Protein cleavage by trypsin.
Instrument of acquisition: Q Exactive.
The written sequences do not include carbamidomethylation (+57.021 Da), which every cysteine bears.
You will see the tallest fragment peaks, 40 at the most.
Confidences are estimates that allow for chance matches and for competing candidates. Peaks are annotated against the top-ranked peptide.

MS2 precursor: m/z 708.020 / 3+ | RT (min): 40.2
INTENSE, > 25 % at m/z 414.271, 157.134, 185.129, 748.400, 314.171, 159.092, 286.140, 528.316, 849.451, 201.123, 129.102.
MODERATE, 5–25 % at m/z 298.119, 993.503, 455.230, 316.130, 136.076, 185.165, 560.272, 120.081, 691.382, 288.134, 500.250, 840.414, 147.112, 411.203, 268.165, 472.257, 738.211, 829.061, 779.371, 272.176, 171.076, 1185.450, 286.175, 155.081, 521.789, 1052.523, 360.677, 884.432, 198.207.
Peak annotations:
147.112 → y1
414.271 → y4
528.316 → y5
691.382 → y6
748.400 → y7
849.451 → y8
993.503 → y10
185.129 → b2
314.171 → b3
500.250 → b4
129.102 → y1-H2O
560.272 → y12-H2O^2+
157.134 → a2
286.175 → a3
472.257 → a4
155.081 → int(PG)
201.123 → int(IS)
268.165 → int(PGL)
286.140 → int(LGD)
288.134 → int(EW-CO)
298.119 → int(EW-H2O)
316.130 → int(EW)
136.076 → imm Y
159.092 → imm W
Suggested sequence: ALEWLGDISSGGSTGYNPGLK
Match probability: 99%
Molecular formula: C94H144N24O32; Calculated monoisotopic mass: 2121.0378 Da; Matched intensity: 78%; Bond coverage: 10 of 20; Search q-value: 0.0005; Precursor neutral mass: 2121.038 Da; Order taken from the database: A1-L2, L5-G11, G12-S13, P18-L20